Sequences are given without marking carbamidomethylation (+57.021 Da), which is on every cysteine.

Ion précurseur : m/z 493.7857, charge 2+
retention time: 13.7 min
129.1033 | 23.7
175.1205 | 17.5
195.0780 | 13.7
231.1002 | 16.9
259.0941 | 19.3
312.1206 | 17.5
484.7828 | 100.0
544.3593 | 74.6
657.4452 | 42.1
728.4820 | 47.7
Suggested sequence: EEAIKQLR (confidence 0.98)
Modified residues: none
Chemical formula: C42H75N13O14
Theoretical neutral mass: 985.5556 Da
Precursor mass error: +1.2 ppm
Explained intensity: 90%
Cleavages seen: 4 of 7
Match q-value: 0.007
Fragment ions: y1 = 175.12 | a2 = 231.10 | b2 = 259.09 | b3-H2O = 312.12 | precursor-H2O++ = 484.78 | y4 = 544.36 | y5 = 657.45 | y6 = 728.48

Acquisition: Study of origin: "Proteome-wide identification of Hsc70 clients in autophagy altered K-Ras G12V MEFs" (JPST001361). Species sampled: Mus musculus. The study identifies proteins bound to the chaperone Hsc70 in mouse embryonic fibroblasts carrying oncogenic K-Ras G12V, in cells with altered autophagy. Hsc70 complexes were co-immunoprecipitated and analysed by quantitative nano-LC-MS/MS. Four sample groups were each run in triplicate. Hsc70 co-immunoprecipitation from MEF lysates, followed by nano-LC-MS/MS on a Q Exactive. Experimental condition: strain: mouse embryonic fibroblasts, K-Ras G12V; material: cells; extract: Hsc70 co-immunoprecipitation. Proteolysis: trypsin. What were the spectra measured on? Q Exactive.